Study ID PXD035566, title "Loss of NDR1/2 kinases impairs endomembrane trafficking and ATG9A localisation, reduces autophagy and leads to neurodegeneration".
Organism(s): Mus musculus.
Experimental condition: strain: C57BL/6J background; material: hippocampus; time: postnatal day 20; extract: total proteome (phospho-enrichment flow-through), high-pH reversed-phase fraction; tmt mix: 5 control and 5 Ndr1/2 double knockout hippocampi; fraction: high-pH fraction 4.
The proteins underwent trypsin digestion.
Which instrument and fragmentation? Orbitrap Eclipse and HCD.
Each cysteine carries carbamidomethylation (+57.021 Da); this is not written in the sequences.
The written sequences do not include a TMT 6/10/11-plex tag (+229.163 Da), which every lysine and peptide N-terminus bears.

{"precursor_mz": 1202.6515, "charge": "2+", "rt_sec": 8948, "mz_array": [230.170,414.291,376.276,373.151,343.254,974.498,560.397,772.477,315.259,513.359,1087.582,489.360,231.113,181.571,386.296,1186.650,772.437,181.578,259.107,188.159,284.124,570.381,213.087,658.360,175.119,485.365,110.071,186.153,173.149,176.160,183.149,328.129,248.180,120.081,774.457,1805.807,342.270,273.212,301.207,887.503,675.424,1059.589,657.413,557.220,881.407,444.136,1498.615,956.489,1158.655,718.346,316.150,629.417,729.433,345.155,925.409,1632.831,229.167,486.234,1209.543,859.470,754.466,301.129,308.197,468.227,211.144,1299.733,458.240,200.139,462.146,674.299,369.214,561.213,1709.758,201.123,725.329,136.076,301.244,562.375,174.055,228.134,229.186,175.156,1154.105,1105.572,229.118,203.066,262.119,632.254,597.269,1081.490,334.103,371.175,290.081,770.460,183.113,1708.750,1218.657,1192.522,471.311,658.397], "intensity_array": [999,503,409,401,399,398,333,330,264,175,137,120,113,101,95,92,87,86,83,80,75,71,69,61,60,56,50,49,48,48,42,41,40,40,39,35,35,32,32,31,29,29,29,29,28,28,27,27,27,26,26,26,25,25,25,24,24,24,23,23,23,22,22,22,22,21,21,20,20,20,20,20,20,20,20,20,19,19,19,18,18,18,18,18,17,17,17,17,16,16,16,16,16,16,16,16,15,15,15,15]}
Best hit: IAVGSDSDLVIW[Dioxidation]DPDALK
Posterior probability: 90%
Modifications: dioxidation on W12; Precursor error: -2.3 ppm; Bonds covered: 17 of 17; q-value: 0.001; Neutral mass: 2403.288 Da
Interpreted peaks:
internal DL-CO: 201.123
internal SD: 203.066
internal DP: 213.087
internal AVG: 228.134
internal DL: 229.118
tag ion: 230.170
internal PDA: 284.124
a(1): 315.259
internal SDL: 316.150
internal W[Dioxidation]D: 334.103
b(1): 343.254
y(1): 376.276
a(2): 386.296
b(2): 414.291
a(3): 485.365
y(2): 489.360
b(3): 513.359
y(3): 560.397
b(4): 570.381
a(5): 629.417
b(5): 657.413
y(4)-NH3: 658.397
y(4): 675.424
y(5)-H2O: 754.466
b(6): 772.437
y(5): 772.477
b(7): 859.470
y(6): 887.503
b(8)-H2O: 956.489
b(8): 974.498
a(9): 1059.589
b(9): 1087.582
y(7): 1105.572
a(10): 1158.655
b(10): 1186.650
y(8): 1218.657
b(11): 1299.733
b(13): 1632.831